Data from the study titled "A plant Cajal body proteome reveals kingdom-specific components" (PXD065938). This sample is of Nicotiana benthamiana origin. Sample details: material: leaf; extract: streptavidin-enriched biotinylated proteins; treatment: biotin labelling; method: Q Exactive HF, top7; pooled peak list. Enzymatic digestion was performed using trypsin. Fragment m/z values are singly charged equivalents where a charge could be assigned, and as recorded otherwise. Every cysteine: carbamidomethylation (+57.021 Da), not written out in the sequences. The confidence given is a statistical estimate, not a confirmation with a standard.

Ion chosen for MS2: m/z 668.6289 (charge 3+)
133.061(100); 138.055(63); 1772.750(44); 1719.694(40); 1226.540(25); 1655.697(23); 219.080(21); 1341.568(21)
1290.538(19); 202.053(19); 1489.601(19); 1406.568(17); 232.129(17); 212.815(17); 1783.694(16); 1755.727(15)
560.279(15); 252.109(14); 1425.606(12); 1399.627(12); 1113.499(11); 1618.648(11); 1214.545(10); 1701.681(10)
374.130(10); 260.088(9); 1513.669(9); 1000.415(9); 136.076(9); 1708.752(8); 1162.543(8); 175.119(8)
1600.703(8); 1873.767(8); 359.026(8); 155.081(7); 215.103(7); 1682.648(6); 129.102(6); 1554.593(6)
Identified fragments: 133.061 -> y1, 232.129 -> y2, 252.109 -> b2, 1000.415 -> b8, 1113.499 -> b9, 1214.545 -> b10, 1399.627 -> b12, 1513.669 -> b13, 1600.703 -> b14, 1772.750 -> b16, 215.103 -> y2-NH3, 1708.752 -> b16-CH4SO, 1755.727 -> b16-NH3, 260.088 -> SGD internal, 374.130 -> NSGD internal
Candidates, best first:
- NHKEEM[+15.9949]SQLTGQNSGDVN (0.99)
Molecular formula: C78H126N26O34S | Share of listed intensity explained: 41% | Bonds covered: 9 of 17 | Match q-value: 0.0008 | Precursor neutral mass: 2002.865 Da